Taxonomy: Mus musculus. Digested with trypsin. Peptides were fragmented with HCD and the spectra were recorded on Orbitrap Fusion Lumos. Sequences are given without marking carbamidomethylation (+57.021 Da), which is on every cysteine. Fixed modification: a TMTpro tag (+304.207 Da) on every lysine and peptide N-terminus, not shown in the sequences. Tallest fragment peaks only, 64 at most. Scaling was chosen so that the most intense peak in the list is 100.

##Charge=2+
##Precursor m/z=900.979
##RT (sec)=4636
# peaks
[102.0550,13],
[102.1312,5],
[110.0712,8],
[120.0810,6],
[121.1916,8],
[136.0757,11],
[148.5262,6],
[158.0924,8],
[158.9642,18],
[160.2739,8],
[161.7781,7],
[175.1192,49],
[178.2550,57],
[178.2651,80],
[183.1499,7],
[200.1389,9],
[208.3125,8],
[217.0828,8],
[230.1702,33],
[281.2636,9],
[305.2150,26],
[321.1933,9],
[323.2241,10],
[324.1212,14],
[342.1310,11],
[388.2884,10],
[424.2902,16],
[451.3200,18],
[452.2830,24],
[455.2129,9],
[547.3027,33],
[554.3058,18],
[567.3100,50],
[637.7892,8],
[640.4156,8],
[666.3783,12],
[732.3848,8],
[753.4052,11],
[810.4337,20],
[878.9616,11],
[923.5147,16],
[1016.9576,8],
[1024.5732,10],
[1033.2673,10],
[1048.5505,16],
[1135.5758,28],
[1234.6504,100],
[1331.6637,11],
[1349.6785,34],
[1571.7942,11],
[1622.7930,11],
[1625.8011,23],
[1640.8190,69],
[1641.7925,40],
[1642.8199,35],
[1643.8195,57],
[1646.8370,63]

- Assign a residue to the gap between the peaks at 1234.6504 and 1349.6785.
  The observed gap, 115.0281, agrees with the residue mass of aspartate (D), 115.0269.

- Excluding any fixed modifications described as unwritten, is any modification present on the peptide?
  No, none to report.

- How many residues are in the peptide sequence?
  Length: 13 residues.

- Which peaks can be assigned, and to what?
  175.1192 = y1 +R, 547.3027 = y4 +QML, 1048.5505 = y9, 1135.5758 = y10 +S, 1234.6504 = y11 +V, 1349.6785 = y12 +D, 452.2830 = b1 +F, 567.3100 = b2 +D, 666.3783 = b3 +V, 753.4052 = b4 +S, 810.4337 = b5 +G, 923.5147 = b6 +L, 1024.5732 = b7 +T, 158.0924 = y1-NH3, 1331.6637 = y12-H2O, 424.2902 = a1, 102.0550 = imm. E, 120.0810 = imm. F, 305.2150 = whole tag

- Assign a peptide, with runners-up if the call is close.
  - FDVSGLTTEQMLR [99%]

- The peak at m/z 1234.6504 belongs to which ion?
  The annotation at m/z 1234.6504 is y11, which stands for the last 11 residues (VSGLTTEQMLR), charge 1+.

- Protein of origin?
  Exopolyphosphatase PRUNE1 (Prune1, Q8BIW1), residues 223 to 235.

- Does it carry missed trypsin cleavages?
  It has none.